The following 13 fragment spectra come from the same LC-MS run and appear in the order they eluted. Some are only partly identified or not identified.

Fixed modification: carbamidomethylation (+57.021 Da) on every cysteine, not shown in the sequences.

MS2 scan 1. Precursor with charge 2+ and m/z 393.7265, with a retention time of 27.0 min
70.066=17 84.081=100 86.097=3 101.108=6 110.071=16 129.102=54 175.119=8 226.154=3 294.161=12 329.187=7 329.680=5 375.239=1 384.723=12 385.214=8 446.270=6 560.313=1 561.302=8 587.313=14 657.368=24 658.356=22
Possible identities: {"KAPDVTR": "75%"}
Neutral mass: 785.438 Da
Explained peaks:
  70.066 P immonium
  84.081 K-NH3 immonium
  101.108 a1
  175.119 y1
  294.161 y5++
  329.680 y6++
  375.239 y3
  384.723 p-H2O++
  385.214 p-NH3++
  587.313 y5
  658.356 y6

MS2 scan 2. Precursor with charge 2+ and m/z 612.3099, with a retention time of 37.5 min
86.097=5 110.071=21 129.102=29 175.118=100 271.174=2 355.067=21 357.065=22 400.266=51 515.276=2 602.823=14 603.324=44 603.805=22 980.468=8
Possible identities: not identified
Neutral mass: 1222.605 Da

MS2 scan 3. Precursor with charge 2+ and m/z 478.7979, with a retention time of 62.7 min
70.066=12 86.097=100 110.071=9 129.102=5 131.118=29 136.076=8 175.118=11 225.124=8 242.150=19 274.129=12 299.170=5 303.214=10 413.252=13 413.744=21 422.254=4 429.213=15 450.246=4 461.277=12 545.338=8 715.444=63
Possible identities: {"LQGLLEKR": "95%"}
Precursor mass error: -0.2 ppm
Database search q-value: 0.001
Neutral mass: 955.581 Da
Residues the ladder does not order: L5-E6
Explained peaks:
  86.097 L/I immonium
  175.118 y1
  225.124 b2-NH3
  242.150 b2
  299.170 b3
  303.214 y2
  413.252 y7-H2O++
  413.744 y7-NH3++
  422.254 y7++
  545.338 y4
  715.444 y6

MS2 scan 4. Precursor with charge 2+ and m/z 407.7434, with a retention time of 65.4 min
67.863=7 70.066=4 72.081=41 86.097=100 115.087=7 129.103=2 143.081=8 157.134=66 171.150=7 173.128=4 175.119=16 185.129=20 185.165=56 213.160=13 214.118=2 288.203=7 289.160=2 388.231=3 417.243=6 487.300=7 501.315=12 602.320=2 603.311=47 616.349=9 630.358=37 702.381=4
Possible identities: {"AIEIVNR": "90%"}
Precursor mass error: +1.7 ppm
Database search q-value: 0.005
Neutral mass: 813.472 Da
Residues the ladder does not order: A1-I2
Explained peaks:
  72.081 V immonium
  86.097 L/I immonium
  157.134 a2
  175.119 y1
  185.129 b2
  185.165 int. IV-CO
  213.160 int. IV
  214.118 int. VN
  289.160 y2
  388.231 y3
  501.315 y4
  630.358 y5

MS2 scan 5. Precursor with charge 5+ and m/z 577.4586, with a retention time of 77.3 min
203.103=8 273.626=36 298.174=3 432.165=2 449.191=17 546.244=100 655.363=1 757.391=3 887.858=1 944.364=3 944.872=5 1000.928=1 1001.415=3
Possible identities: unidentified
Neutral mass: 2882.257 Da

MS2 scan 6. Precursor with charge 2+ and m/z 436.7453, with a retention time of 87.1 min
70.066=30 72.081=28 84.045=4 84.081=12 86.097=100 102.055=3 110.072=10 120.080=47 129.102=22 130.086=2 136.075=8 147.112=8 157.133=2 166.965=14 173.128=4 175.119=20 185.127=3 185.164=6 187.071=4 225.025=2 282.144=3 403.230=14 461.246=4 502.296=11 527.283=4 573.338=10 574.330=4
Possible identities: {"EGLAVIDR": "90%"}
Precursor mass error: -0.3 ppm
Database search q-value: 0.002
Neutral mass: 871.476 Da
Residues the ladder does not order: E1-G2, I6-D7
Explained peaks:
  72.081 V immonium
  84.045 E-H2O immonium
  86.097 L/I immonium
  102.055 a1
  157.133 int. LA-CO
  175.119 y1
  185.127 int. LA
  187.071 b2
  282.144 b3-H2O
  403.230 y3
  502.296 y4
  573.338 y5

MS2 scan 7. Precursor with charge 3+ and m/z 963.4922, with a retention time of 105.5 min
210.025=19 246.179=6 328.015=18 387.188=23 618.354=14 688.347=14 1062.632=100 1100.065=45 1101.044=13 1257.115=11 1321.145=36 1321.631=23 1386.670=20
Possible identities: no confident match
Neutral mass: 2887.455 Da

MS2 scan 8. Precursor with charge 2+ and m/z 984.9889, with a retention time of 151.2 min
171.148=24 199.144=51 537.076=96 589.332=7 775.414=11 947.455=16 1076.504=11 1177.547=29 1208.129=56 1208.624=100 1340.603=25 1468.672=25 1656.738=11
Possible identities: none found
Neutral mass: 1967.963 Da

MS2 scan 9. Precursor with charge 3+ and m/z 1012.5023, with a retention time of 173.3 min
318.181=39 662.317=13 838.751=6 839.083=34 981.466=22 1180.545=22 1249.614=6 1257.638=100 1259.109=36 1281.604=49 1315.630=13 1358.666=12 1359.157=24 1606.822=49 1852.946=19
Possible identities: unidentified
Neutral mass: 3034.485 Da

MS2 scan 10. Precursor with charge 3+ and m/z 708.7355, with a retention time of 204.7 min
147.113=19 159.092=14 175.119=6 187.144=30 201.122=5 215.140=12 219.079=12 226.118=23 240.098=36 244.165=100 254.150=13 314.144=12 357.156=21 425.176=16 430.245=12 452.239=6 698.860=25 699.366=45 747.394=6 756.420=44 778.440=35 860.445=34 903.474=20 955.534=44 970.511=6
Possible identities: {"LTGPSLSSLVAKVDPAADAALK": "90%"}
Precursor mass error: +0.4 ppm
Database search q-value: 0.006
Neutral mass: 2123.185 Da
Residues the ladder does not order: L1-T2, G3-L6, S7-V10, A11-K12, V13-D14, P15-L21
Explained peaks:
  147.113 y1
  187.144 a2
  201.122 int. SL
  215.140 b2
  244.165 a3
  254.150 b3-H2O
  756.420 y8
  778.440 y16++
  955.534 b10
  970.511 y10

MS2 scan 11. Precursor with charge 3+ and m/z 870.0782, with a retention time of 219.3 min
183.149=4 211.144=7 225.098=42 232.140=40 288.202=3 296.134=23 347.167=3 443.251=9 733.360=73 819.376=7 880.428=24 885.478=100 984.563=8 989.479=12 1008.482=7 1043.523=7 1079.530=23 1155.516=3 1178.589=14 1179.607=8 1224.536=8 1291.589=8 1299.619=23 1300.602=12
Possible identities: no confident match
Neutral mass: 2607.213 Da

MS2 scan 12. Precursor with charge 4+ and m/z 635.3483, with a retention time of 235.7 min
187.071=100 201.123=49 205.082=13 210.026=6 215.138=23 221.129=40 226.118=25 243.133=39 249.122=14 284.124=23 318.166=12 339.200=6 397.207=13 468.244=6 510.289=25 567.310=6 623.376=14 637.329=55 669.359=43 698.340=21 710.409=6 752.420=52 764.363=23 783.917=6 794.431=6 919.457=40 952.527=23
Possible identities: unknown
Neutral mass: 2537.364 Da

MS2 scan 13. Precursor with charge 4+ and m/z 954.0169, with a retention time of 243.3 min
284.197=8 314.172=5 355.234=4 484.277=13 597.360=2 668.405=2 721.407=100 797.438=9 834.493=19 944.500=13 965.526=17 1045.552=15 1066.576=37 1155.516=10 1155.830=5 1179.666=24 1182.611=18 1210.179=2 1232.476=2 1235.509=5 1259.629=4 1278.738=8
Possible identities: {"AVLAELAELGGQVSP(ox)SPKDAAANSELVITMLPAAAHVR": "45%", "AVLAELAELGGQVSPSP(ox)KDAAANSELVITMLPAAAHVR": "45%"}
The site of the modification is ambiguous.
Neutral mass: 3812.038 Da
Explained peaks, taking the likeliest candidate:
  284.197 b3
  314.172 int. LAE
  355.234 b4
  484.277 b5
  597.360 b6
  668.405 b7
  721.407 y7
  797.438 b8
  834.493 y8
  965.526 y9
  1066.576 y10
  1179.666 y11
  1259.629 b26-NH3++
  1278.738 y12

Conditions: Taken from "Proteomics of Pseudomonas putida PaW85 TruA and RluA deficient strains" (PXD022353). Taxonomy: Pseudomonas putida KT2440. Sample details: strain: PaW85 (KT2440 isogenic); material: whole cells; genotype: wild type; medium: M9 glucose + casamino acids; time: mid-log phase. Enzyme: trypsin. Analysis was carried out on LTQ Orbitrap XL.